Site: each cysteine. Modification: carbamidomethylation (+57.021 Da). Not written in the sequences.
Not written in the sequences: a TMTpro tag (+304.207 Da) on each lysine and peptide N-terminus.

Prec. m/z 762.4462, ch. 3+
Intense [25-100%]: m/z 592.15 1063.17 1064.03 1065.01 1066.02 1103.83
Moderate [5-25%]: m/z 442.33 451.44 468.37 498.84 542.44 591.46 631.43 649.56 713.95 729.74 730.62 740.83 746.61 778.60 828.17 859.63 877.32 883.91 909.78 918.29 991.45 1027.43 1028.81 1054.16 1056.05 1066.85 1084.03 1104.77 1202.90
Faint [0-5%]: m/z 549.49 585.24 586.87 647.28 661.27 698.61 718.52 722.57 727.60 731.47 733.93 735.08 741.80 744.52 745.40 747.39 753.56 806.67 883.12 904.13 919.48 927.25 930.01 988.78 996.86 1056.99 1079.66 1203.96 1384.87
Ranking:
1) YYVEEDVSIKK, probability 99%
Modifications: only the fixed ones | Chemical formula: C87[13C]21H172N16[15N]6O30 | Intensity explained: 33% | Bonds covered: 10 of 10 | Taxon: Homo sapiens
Interpreted peaks:
- y1, 451.44
- b1, 468.37
- y4^2, 542.44
- y5^2, 592.15
- b2, 631.43
- y6^2, 649.56
- y7^2, 713.95
- b3, 730.62
- b3 M+1, 731.47
- y8^2, 778.60
- y9^2, 828.17
- b4, 859.63
- y2, 883.91
- b10^2, 918.29
- b5, 988.78
- y3, 996.86
- y4, 1084.03
- b6, 1103.83
- b6 M+1, 1104.77
- b7, 1202.90
- b7 M+1, 1203.96
- b9-H2O, 1384.87

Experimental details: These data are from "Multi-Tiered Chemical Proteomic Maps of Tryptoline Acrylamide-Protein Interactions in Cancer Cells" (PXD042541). The sample material stems from Homo sapiens. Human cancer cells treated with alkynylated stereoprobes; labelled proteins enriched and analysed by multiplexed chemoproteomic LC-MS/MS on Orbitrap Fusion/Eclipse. Recorded for this sample: strain: Ramos; material: cells. The digest was prepared with trypsin. Precursors were fragmented using CID. The fragment scans are low resolution (about ±0.5 m/z).